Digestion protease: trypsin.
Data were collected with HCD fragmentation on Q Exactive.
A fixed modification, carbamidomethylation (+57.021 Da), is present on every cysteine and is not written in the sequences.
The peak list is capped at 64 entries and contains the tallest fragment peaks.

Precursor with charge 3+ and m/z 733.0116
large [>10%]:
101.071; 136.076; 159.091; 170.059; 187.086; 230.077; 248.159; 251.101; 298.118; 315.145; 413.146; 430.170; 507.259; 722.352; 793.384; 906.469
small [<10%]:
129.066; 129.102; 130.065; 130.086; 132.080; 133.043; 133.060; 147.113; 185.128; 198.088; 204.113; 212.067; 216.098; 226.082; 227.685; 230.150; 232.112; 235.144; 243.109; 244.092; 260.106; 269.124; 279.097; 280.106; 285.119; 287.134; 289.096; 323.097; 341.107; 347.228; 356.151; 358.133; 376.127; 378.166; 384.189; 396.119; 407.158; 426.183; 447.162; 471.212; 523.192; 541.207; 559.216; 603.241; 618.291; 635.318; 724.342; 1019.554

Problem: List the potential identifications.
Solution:
1) (+42.01)-SWQDYVDNQLLASQCVTK - confident

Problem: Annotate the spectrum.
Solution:
- immonium W, 159.091
- b2-H2O, 298.118
- y7, 793.384
- y8, 906.469
- y6, 722.352
- immonium Y, 136.076
- internal WQD, 430.170
- immonium Q, 101.071
- y4, 507.259
- internal WQ, 315.145
- y2, 248.159
- internal DN, 230.077
- internal DY-CO, 251.101
- internal SQ, 216.098
- internal QD, 244.092
- b4, 559.216
- internal DY, 279.097
- internal SQC, 376.127
- internal QDY, 407.158
- internal DNQ, 358.133
- b4-H2O, 541.207
- internal NQ, 243.109
- y1, 147.113
- y9, 1019.554
- y1-H2O, 129.102
- y3, 347.228
- internal DYV, 378.166
- y5, 635.318
- internal CV-CO, 232.112
- internal LA, 185.128
- internal ASQC, 447.162
- internal SQ-H2O, 198.088
- internal CV, 260.106
- immonium C(cam), 133.043
- y5-NH3, 618.291
- y2-H2O, 230.150
- internal ASQ, 287.134
- y1-NH3, 130.086
- internal ASQ-H2O, 269.124
- internal QC, 289.096

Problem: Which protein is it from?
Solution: Profilin (chic, P25843), residues 2 to 19.

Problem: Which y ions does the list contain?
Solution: y1, y2, y3, y4, y5, y6, y7, y8 and y9.

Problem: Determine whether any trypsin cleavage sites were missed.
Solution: Zero missed sites.